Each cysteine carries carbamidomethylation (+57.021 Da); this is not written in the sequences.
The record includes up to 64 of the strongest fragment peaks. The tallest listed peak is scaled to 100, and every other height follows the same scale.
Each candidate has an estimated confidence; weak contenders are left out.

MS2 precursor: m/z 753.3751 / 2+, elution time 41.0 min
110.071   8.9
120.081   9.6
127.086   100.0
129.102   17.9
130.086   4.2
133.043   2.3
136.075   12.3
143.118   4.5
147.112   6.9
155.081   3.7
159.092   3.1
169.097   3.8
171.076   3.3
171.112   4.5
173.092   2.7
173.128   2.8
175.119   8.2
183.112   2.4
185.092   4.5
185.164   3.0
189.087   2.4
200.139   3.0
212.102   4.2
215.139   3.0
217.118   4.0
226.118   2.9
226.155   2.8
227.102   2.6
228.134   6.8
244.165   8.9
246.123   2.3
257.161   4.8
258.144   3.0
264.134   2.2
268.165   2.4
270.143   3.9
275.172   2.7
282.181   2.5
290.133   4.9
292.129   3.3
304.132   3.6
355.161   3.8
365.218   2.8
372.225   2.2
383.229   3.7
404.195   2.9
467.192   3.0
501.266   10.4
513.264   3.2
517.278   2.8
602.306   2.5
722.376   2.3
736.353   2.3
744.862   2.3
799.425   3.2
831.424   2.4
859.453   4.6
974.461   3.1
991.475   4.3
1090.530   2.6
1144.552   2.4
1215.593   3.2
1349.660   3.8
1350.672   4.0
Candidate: STVQVCNSILCPK [probable]
Mods: only the fixed ones
Elemental formula: C62H108N18O21S2
Calculated mass: 1504.7378 Da
Bonds covered: 7 of 12
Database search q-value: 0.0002
Taxon: Homo sapiens
Stretches of unproven order: S1-T2, V3-Q4, C6-I9
Ion assignments: y(1) = 147.112, y(2) = 244.165, y(3) = 404.195, y(4) = 517.278, y(8) = 991.475, y(9) = 1090.530, b(2) = 189.087, y(1)-H2O = 129.102, y(1)-NH3 = 130.086, y(2)-H2O = 226.155, b(2)-H2O = 171.076, b(3)-H2O = 270.143, prec-NH3²⁺ = 744.862, immonium C(cam) = 133.043

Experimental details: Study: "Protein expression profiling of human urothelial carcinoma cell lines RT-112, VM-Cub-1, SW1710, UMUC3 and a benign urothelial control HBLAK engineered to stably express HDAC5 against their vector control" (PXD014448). In terms of species, the sample is from Homo sapiens. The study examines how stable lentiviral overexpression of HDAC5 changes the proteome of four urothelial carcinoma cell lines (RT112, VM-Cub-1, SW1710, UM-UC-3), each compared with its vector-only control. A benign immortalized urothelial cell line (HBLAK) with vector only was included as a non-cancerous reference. The digesting enzyme was trypsin. The instrument in this experiment was Q Exactive; ions were fragmented by HCD.